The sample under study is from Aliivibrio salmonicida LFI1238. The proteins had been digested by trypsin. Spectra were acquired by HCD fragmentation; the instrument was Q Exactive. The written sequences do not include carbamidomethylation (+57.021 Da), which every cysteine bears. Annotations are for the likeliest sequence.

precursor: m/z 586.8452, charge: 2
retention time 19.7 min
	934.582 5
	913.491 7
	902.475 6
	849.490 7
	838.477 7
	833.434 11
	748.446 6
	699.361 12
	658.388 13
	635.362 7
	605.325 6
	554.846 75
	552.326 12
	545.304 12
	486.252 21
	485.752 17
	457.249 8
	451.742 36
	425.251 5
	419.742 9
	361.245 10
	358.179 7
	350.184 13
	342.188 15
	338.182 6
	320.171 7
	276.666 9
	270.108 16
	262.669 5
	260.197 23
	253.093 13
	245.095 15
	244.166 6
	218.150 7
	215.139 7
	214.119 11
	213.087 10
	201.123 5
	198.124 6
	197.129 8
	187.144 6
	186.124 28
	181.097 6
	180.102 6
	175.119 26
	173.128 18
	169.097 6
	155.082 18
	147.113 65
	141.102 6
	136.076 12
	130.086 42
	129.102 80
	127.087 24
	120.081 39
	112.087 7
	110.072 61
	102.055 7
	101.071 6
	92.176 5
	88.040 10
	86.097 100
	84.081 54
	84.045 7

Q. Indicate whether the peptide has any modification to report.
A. Yes, it has oxidation on M6.

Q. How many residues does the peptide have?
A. It contains 10 residues.

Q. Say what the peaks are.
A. 84.045 -> imm(Q-NH3), 84.081 -> imm(K-NH3), 86.097 -> imm(L/I), 101.071 -> imm(Q), 112.087 -> imm(R-NH3), 129.102 -> y1-H2O, 130.086 -> y1-NH3, 147.113 -> y1, 260.197 -> y2, 276.666 -> b5++, 342.188 -> b3, 350.184 -> b6++, 358.179 -> int(PLM[+15.9949]), 361.245 -> y3, 457.249 -> b8++, 552.326 -> b5, 554.846 -> precursor-CH4SO++, 635.362 -> b6-CH4SO, 699.361 -> b6, 748.446 -> b7-CH4SO, 849.490 -> b8-CH4SO, 913.491 -> b8

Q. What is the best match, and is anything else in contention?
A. {"RGQPLM[+15.9949]ITLK": "99%"}

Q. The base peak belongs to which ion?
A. Identity of m/z 86.097: imm(L/I) - the immonium ion of leucine or isoleucine.